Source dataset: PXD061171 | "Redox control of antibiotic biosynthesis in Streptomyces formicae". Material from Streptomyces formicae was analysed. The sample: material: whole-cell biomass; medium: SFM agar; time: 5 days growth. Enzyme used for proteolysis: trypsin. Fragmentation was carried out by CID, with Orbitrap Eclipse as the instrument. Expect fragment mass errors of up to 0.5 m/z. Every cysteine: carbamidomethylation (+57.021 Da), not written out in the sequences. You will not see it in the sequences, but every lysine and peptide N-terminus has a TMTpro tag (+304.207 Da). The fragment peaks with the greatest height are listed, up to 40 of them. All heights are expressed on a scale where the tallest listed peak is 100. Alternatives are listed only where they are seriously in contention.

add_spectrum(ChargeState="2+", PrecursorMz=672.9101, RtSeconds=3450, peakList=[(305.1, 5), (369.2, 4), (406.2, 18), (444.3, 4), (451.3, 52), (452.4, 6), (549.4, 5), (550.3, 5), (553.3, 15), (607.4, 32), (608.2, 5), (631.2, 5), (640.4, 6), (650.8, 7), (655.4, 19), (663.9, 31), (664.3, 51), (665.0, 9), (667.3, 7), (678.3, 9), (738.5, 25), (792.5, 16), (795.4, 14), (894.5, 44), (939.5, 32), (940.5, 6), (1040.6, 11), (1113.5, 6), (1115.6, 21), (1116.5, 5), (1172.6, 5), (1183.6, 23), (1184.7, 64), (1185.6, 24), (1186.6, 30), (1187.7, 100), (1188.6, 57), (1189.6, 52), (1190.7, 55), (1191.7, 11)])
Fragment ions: 451.3 -> y1, 550.3 -> y2, 607.4 -> y3, 678.3 -> y4, 792.5 -> y5, 939.5 -> y6, 406.2 -> b1, 553.3 -> b2, 667.3 -> b3, 738.5 -> b4, 795.4 -> b5, 894.5 -> b6, 664.3 -> p-H2O++, 452.4 -> y1 13C, 940.5 -> y6 13C
Top hit: TFNAGVK, probability 0.99
Molecular formula: C49[13C]14H103N11[15N]4O16; Explained intensity: 37%; Bonds covered: 6 of 6; Protein match: Elongation factor P (efp, A0A291Q3W2); Residues: 54-60; Residues whose order the peaks leave open: none